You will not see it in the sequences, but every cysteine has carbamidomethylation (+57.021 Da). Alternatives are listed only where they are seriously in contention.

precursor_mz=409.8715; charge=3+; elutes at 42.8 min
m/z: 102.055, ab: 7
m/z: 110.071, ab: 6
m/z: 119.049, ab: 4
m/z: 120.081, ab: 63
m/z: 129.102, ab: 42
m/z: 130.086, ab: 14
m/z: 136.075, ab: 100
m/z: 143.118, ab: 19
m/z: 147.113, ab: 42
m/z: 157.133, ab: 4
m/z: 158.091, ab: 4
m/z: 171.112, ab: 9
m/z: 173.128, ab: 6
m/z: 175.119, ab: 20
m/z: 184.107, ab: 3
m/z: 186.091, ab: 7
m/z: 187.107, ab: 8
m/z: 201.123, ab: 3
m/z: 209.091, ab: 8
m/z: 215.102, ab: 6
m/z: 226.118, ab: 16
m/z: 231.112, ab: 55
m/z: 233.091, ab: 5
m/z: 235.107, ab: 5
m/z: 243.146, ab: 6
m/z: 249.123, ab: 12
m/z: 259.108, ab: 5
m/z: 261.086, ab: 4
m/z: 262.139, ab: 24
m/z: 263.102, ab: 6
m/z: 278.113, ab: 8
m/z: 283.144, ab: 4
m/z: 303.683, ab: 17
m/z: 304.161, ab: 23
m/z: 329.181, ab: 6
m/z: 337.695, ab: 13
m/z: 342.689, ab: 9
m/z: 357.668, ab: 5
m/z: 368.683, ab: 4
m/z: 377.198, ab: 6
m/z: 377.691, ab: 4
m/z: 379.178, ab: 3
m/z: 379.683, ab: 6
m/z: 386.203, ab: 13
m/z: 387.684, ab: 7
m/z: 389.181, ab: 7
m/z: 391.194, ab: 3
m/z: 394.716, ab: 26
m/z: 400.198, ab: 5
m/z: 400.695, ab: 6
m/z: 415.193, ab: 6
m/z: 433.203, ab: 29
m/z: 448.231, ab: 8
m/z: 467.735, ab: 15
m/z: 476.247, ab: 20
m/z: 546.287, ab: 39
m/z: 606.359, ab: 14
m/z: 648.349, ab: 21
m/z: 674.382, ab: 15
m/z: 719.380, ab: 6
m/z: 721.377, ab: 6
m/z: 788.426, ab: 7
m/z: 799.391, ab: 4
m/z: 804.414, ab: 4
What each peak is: 175.119 is y1, 304.161 is y2, 433.203 is y3, 546.287 is y4, 674.382 is y5, 337.695 is y5++, 788.426 is y6, 394.716 is y6++, 476.247 is y7++, 158.091 is y1-NH3, 415.193 is y3-H2O, 329.181 is y5-NH3++, 386.203 is y6-NH3++, 467.735 is y7-NH3++, 259.108 is b2-H2O, 102.055 is a1, 249.123 is a2, 243.146 is internal-NK, 278.113 is internal-YN, 120.081 is Imm-F, 136.075 is Imm-Y
Candidate peptides:
1. EFYNKLEER, probability 0.99
Formula: C55H82N14O18; Calculated monoisotopic mass: 1226.5932 Da; Backbone bonds with an ion: 7 of 8; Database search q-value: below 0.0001; Protein: TPX2 C-terminal domain-containing protein (AXG93_517s1340, A0A176VI50); Residues: 348-356; Species: Marchantia polymorpha; Residues the ladder does not order: E1-F2

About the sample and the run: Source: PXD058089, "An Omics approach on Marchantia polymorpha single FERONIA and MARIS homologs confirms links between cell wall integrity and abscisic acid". The biological material was derived from Marchantia polymorpha. Sample details: run type: fraction series; material: thallus with rhizoids; pooled conditions: Tak-1, Tak-2, Mpfer-1, Mpmri-1; extract: strong cation exchange fractionation; fraction: SCX fraction 8. Digested with trypsin. Instrument used: Q Exactive Plus. Fragmentation used: HCD.